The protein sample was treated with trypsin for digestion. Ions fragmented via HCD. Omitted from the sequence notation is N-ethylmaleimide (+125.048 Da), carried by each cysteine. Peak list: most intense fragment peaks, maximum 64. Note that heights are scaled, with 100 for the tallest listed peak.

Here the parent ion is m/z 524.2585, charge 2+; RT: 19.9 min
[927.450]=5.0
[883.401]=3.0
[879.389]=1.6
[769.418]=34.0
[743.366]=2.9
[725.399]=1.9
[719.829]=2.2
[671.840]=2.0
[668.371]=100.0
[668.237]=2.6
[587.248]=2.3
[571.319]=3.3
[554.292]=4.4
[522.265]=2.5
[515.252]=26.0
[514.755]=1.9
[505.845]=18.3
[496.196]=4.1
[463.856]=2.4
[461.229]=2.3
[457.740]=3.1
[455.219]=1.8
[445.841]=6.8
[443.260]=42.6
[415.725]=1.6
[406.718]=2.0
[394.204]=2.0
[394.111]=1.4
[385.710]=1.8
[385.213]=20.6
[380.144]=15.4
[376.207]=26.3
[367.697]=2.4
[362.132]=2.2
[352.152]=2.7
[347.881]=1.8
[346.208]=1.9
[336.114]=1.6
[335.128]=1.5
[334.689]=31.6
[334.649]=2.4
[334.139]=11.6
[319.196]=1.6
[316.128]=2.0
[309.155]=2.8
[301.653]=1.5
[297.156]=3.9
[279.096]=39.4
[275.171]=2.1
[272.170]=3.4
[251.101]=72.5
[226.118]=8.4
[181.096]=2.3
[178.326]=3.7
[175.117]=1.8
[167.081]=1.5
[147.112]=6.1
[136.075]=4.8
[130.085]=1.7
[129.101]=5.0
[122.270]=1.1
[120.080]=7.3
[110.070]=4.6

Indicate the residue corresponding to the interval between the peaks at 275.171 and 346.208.
That is a gap of 71.037, so it matches alanine (A) (residue mass 71.037).

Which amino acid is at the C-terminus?
Lysine, K.

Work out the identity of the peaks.
y1 +K (147.112) | y2 +Q (275.171) | y3 +A (346.208) | y4 +P (443.260) | y5 +Q (571.319) | y6 +P (668.371) | y6(2+) (334.689) | y7 +T (769.418) | y7(2+) (385.213) | b2 +DY (279.096) | b3 +T (380.144) | y1-H2O (129.101) | y1-NH3 (130.085) | y5-NH3 (554.292) | y7-H2O(2+) (376.207) | y8-H2O(2+) (457.740) | b3-H2O (362.132) | b5-H2O (587.248) | a2 (251.101) | a3 (352.152) | precursor-H2O(2+) (515.252) | internal PQ (226.118) | internal QPA (297.156) | internal PQPAQ (522.265) | imm. Y (136.075)

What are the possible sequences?
DYTPQPAQK
Confidence: very strong, 99%